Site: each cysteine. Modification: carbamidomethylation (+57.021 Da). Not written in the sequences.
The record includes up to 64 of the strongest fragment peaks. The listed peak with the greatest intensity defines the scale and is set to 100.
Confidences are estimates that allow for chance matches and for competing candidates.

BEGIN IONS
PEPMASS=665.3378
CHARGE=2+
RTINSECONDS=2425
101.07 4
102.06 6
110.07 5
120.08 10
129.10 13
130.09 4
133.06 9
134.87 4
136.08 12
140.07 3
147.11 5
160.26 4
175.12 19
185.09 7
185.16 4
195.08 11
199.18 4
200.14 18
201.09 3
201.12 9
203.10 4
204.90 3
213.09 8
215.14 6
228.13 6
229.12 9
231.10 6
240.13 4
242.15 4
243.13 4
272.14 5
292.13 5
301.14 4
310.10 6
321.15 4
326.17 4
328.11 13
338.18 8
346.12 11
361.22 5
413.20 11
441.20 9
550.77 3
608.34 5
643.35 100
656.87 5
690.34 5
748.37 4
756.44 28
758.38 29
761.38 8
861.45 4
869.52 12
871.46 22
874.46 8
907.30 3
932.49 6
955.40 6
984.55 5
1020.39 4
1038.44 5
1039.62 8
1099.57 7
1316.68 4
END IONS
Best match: ETDLLDPANSVR [99%]
Modified residues: none; Molecular formula: C55H92N16O22; Error: +2.9 ppm; Share of listed intensity explained: 46%; Cleavages seen: 7 of 11
Fragment annotation: 175.12 -> y(1), 361.22 -> y(3), 643.35 -> y(6), 758.38 -> y(7), 871.46 -> y(8), 984.55 -> y(9), 1099.57 -> y(10), 231.10 -> b(2), 346.12 -> b(3), 213.09 -> b(2)-H2O, 328.11 -> b(3)-H2O, 441.20 -> b(4)-H2O, 102.06 -> a(1), 203.10 -> a(2), 201.12 -> int. DL-CO, 229.12 -> int. DL, 326.17 -> int. LDP

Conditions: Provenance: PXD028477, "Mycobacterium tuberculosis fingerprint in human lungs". Species in the dataset: Homo sapiens and Mycobacterium tuberculosis H37Rv. EBC lyophilised; 35 µg protein in 5% SDS, TCEP/chloroacetamide, S-Trap trypsin digestion; nanoLC C18 50 cm, 60 min gradient, Q Exactive HF-X DDA top12 HCD; Mascot search against human and M. tuberculosis H37Rv. Experimental condition: material: exhaled breath condensate; extract: total protein, trypsin digest. The digest was prepared with trypsin. The instrument was Q Exactive HF-X.